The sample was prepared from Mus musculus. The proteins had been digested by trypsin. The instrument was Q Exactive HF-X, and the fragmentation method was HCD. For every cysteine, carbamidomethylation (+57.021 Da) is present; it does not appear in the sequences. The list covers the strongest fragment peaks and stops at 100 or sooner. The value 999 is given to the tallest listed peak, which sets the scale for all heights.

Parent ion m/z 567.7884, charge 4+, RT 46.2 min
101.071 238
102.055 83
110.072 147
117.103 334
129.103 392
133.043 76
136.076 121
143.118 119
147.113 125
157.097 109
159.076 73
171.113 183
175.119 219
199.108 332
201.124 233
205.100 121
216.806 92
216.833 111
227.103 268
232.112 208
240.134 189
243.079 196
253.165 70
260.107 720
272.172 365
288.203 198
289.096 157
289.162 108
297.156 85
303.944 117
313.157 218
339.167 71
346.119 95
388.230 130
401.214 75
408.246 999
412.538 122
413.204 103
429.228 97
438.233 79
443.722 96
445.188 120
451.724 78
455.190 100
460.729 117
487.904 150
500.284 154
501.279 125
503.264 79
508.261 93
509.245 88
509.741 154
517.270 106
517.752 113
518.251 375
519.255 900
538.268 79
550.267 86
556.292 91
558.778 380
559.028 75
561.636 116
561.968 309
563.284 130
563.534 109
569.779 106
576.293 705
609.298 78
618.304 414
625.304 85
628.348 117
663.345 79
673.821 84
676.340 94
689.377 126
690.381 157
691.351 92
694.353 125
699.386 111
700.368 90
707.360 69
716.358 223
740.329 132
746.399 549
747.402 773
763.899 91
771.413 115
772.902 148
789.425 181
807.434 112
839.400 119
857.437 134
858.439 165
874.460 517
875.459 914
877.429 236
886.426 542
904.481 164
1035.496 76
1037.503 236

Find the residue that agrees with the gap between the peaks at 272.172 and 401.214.
Peak-to-peak difference 129.042; matches glutamate (E), residue mass 129.043.

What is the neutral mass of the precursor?
Take the m/z, subtract 1.00728, multiply what remains by 4, and you get 2267.124 Da.

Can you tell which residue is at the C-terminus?
Residue: arginine (R).

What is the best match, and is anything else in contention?
EVEHAKIPEPTPTVDSHEPR [near certain, 99%]

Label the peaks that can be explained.
a1 = 102.06; H immonium = 110.07; y1 = 175.12; a2 = 201.12; y2 = 272.17; y5^2 = 313.16; b6-17^2 = 339.17; y3 = 401.21; y11^3 = 412.54; internal PTVD = 413.20; y13^3 = 487.90; b9-18^2 = 508.26; b9^2 = 517.27; y9^2 = 519.26; precursor-18^4 = 563.28; precursor-17^4 = 563.53; y10^2 = 569.78; y11-18^2 = 609.30; y11^2 = 618.30; y5 = 625.30; y12-18^2 = 673.82; b6-18 = 676.34; b6 = 694.35; y6 = 740.33; b7-18 = 789.43; b7 = 807.43; y7 = 839.40; b8 = 904.48; y9 = 1037.50
Probable co-eluting peptide: VCQGIGMVNR, 2+, precursor 567.28. Ions: b2 = 260.11; y2 = 289.16; y3 = 388.23; b4 = 445.19; y5 = 576.29; y6 = 689.38; y7 = 746.40; y8 = 874.46